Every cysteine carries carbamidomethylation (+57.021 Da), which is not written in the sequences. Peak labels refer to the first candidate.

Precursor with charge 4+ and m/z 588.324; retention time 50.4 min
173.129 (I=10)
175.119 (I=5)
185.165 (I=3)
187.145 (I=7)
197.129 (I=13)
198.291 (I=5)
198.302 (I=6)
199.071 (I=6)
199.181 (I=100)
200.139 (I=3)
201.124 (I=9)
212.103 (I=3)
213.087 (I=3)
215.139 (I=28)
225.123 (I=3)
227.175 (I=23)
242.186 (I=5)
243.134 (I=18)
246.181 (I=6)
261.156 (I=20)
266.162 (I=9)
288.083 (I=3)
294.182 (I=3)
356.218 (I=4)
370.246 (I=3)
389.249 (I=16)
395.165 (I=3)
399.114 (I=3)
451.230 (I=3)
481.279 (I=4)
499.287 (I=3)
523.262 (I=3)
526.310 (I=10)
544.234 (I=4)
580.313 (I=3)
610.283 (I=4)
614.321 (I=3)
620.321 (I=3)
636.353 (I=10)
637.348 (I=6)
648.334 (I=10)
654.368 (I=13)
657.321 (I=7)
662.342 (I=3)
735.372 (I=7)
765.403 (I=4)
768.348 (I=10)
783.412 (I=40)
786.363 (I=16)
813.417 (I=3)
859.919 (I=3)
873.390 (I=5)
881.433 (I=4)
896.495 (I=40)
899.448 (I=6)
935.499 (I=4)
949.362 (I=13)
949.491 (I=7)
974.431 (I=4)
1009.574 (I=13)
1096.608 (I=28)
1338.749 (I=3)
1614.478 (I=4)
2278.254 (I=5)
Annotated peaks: 261.156 (y2 +NK) | 389.249 (y3 +K) | 526.310 (y4 +H) | 654.368 (y5 +Q) | 783.412 (y6 +E) | 896.495 (y7 +L) | 1009.574 (y8 +L) | 1096.608 (y9 +S) | 1338.749 (y11 +LE) | 813.417 (y14++ +DGD) | 227.175 (b2 +LI) | 356.218 (b3 +E) | 637.348 (y5-NH3) | 765.403 (y6-H2O) | 662.342 (b12-H2O++) | 199.181 (a2) | 173.129 (internal-SL-CO) | 201.124 (internal-SL) | 215.139 (internal-IE-CO) | 225.123 (internal-IE-H2O) | 242.186 (internal-LK) | 243.134 (internal-IE) | 266.162 (internal-HK) | 288.083 (internal-DGD) | 370.246 (internal-LKQ) | 395.165 (internal-EQH) | 499.287 (internal-ELKQ) | 523.262 (internal-EQHK)
Hits:
1) LIELKQDGDLESLLEQHKNK 0.99
Mods: none
Molecular formula: C102H172N28O35
Intensity explained: 67%
From protein: Thioredoxin (Q8T9N5)
Residues: 4-23
Observed mass: 2349.267 Da
Stretches of unproven order: L4-Q6, D7-D9, L10-E11, N19-K20

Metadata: Organism: Schistosoma mansoni. The sample: material: esophageal fragment; time: adult, 45 days after mouse infection. Proteolysis: trypsin.